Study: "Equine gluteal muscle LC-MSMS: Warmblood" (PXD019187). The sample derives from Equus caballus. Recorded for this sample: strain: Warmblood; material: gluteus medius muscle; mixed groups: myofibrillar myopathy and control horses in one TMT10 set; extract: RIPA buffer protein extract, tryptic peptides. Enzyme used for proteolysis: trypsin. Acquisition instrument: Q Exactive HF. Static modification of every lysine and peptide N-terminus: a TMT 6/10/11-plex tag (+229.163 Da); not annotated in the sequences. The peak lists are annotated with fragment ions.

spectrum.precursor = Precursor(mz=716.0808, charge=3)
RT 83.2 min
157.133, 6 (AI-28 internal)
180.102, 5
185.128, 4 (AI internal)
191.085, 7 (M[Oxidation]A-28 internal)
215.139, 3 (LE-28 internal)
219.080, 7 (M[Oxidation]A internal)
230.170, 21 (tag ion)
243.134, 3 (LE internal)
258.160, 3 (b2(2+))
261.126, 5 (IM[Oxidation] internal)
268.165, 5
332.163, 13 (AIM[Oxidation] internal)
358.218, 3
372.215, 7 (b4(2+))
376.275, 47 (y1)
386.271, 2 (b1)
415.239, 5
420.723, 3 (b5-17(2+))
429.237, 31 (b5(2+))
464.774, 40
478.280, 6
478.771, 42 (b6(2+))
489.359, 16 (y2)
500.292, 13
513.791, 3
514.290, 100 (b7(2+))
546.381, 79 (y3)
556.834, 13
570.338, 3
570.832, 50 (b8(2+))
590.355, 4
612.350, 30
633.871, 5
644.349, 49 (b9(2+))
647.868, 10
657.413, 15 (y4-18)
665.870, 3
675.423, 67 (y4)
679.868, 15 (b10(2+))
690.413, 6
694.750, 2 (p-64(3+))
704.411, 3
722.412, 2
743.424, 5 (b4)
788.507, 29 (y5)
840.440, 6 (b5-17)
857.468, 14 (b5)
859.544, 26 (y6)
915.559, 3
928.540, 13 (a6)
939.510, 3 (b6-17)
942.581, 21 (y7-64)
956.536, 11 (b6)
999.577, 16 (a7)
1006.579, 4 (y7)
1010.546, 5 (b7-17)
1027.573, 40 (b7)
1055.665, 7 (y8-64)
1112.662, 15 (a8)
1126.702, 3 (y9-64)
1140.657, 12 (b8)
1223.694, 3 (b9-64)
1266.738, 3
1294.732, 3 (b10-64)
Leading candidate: REVENVAIM[Oxidation]ALEGLK
Estimated probability: 0.99
Mass error: -1.3 ppm; Share of listed intensity explained: 84%; Bond coverage: 13 of 14; Source protein: Creatine kinase S-type, mitochondrial (CKMT2, F6X8T2); Residues: 334-348; Protein's organism: Equus caballus